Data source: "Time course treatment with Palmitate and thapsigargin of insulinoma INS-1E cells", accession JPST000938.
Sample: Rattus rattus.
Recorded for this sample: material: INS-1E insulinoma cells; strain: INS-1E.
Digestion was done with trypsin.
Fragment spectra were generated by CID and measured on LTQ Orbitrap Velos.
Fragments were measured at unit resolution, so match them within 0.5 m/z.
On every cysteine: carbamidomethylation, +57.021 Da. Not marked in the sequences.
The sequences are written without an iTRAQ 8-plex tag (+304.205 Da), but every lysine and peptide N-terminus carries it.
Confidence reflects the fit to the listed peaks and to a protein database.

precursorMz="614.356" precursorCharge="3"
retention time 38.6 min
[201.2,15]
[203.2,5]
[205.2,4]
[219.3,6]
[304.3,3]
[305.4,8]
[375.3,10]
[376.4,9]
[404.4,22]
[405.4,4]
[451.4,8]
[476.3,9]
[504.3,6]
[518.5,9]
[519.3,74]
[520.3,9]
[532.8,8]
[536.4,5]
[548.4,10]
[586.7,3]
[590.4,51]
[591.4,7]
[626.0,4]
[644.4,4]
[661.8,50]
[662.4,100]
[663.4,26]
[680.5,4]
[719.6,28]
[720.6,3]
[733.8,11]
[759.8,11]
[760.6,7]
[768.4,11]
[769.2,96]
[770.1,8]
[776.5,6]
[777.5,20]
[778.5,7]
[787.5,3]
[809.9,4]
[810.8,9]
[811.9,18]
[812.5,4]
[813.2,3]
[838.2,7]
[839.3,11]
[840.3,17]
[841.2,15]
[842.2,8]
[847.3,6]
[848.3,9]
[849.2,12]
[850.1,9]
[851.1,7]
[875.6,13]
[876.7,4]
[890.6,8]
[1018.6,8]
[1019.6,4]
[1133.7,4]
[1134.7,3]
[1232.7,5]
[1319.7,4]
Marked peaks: 375.3 -> y3 | 504.3 -> y4 | 662.4 -> y6 | 777.5 -> y7 | 890.6 -> y8 | 661.8 -> y9^2 | 719.6 -> y10^2 | 404.4 -> b1 | 519.3 -> b2 | 476.3 -> b3^2 | 532.8 -> b4^2 | 590.4 -> b5^2 | 626.0 -> b6^2 | 405.4 -> b1 M+1 | 520.3 -> b2 M+1 | 663.4 -> y6 M+1 | 778.5 -> y7 M+1
Hits:
#1 VDKLDASESLR (prob. 99%)
Modifications: only the fixed ones
Formula: C65[13C]14H137N21[15N]2O26
Monoisotopic mass: 1840.0516 Da
Intensity explained: 50%
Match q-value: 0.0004
Measured neutral mass: 1840.046 Da
Order not fixed by the main ion series: S9-R11